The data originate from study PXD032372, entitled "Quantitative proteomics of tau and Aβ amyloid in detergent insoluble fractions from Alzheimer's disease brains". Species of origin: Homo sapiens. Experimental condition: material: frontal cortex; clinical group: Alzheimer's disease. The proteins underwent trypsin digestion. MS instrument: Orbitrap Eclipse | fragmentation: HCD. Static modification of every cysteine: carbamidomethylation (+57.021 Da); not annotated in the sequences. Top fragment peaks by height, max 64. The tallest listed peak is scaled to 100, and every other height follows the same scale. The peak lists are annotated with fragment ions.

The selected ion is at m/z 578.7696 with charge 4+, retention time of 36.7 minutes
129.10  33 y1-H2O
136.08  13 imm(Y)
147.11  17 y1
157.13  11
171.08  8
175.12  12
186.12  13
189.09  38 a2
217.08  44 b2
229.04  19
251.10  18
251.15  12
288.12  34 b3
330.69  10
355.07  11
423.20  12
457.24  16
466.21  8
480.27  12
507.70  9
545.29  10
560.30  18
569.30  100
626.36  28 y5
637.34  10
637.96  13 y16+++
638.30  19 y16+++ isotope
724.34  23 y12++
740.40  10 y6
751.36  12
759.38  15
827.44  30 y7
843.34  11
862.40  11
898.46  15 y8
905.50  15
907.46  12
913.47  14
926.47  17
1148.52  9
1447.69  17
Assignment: SEALPEHTPYCEASNPRPEK (90%)
Mods: only the fixed ones
Precursor mass error: -2.0 ppm
Intensity explained: 42%
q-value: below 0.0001
Protein match: Centrosomal protein of 170 kDa protein B (CEP170B, Q9Y4F5)
Order taken from the database: S1-E2, P5-T8, P9-E12, P16-E19